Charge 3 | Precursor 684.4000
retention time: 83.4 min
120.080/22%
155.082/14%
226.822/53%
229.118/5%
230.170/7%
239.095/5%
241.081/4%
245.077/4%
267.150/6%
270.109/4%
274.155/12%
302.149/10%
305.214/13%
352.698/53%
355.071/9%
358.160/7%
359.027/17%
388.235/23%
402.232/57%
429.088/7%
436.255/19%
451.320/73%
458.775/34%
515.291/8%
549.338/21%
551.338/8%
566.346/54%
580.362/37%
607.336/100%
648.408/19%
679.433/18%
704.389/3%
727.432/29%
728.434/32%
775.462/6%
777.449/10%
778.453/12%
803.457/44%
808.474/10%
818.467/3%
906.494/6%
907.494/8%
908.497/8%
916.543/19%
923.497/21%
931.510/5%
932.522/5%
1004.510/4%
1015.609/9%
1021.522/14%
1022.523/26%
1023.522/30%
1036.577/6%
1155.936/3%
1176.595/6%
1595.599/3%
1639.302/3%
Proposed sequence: [TMTpro]-TSNPVIVLDEIDK[TMTpro]
Confidence in the match: 99%
Alternative assignments: none
Mods: a TMTpro tag on the N-terminus and a TMTpro tag on K13 | Mass error: -1.2 ppm | Explained intensity: 37% | Cleavages seen: 10 of 12 | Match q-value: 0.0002 | Protein's organism: Bdellovibrio bacteriovorus | Observed mass: 2050.178 Da | Residues the ladder does not order: T1-N3
Explained peaks:
whole tag 305.21
internal LDE 358.16
y1 451.32
y2 566.35
b3 607.34
y3 679.43
b4 704.39
a5 775.46
b5 803.46
y4 808.47
b6 916.54
y5 923.50
b7 1015.61
y6 1036.58
Probable second peptide in the scan: [TMTpro]-MLVEEDPGFFEK[TMTpro] (3+), giving b2 549.34, y2 580.36, b3 648.41, y3 727.43, b4 777.45, b5 906.49, b6 1021.52

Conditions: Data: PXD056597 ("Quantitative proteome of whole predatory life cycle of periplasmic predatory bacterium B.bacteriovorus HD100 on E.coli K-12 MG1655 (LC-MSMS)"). Biological source: Bdellovibrio bacteriovorus HD100. Sample conditions: strain: HD100 and K-12 MG1655; material: cell pellet; genotype: wild type; medium: Ca/HEPES buffer. Cleavage enzyme: trypsin. The mass spectrometer was Orbitrap Fusion Lumos.